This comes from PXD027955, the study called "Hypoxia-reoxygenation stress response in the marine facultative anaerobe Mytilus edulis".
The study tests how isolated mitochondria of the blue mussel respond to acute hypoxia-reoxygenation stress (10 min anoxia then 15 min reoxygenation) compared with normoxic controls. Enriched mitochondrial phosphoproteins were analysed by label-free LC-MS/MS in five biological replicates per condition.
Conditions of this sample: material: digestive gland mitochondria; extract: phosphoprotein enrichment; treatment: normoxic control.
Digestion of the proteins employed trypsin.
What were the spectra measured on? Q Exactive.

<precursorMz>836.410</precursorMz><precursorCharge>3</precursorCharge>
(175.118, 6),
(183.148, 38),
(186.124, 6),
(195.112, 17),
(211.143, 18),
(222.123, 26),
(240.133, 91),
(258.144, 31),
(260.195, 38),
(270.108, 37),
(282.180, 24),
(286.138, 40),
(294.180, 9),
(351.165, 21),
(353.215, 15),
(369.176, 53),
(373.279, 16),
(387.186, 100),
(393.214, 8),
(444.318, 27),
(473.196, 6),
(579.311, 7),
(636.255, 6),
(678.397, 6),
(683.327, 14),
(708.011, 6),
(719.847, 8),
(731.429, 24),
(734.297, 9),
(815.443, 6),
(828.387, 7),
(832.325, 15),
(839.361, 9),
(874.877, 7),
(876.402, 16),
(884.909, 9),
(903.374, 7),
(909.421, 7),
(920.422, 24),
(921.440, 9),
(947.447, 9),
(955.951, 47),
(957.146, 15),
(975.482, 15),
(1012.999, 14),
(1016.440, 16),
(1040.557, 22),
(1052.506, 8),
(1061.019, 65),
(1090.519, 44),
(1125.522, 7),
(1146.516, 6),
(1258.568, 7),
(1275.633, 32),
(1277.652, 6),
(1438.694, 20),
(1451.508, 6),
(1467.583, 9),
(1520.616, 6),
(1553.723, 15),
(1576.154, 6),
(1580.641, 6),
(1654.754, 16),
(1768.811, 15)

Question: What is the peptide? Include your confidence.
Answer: EKEPIAANTDYGKDEDSAEALLK
Estimated confidence: 99%

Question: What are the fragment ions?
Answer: y2 260.195; y3 373.279; y4 444.318; y7 731.429; y9 975.482; y10 1090.519; y12 1275.633; y13 1438.694; y13^2 719.847; y14 1553.723; y15 1654.754; y16 1768.811; y16^2 884.909; y17^2 920.422; y18^2 955.951; y20^2 1061.019; y21^2 1125.522; b2 258.144; b3 387.186; y16-NH3^2 876.402; y18-NH3^2 947.447; b2-H2O 240.133; b3-H2O 369.176; b5-H2O 579.311; b10-NH3 1052.506; internal PI-CO 183.148; internal GK 186.124; internal PI 211.143; internal PIA 282.180; internal PIAA 353.215